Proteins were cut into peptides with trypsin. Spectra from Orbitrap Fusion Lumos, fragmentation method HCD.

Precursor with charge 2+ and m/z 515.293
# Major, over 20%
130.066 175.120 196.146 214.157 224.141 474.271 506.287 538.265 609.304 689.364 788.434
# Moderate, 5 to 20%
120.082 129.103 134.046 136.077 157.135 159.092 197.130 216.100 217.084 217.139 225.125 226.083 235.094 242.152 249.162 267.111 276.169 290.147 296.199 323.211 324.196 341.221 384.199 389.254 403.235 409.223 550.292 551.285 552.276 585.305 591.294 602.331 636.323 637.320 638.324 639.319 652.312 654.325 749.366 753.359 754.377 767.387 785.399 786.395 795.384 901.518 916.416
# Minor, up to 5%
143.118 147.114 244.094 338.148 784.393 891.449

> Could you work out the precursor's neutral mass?
1028.571 Da, calculated as (m/z − 1.00728) × 2.

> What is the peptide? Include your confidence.
#1 QLVSQALDR 0.99

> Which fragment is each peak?
175.120 y1 | 214.157 a2 | 216.100 SQ internal | 224.141 b2-H2O | 225.125 b2-NH3 | 242.152 b2 | 290.147 y2 | 323.211 b3-H2O | 324.196 b3-NH3 | 341.221 b3 | 403.235 y3 | 474.271 y4 | 506.287 precursor-H2O^2+ | 585.305 y5-NH3 | 602.331 y5 | 689.364 y6 | 788.434 y7 | 901.518 y8

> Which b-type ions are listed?
b2 and b3.

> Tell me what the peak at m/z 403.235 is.
The identity of the m/z 403.235 peak is y3: the last 3 residues (LDR), charge 1+.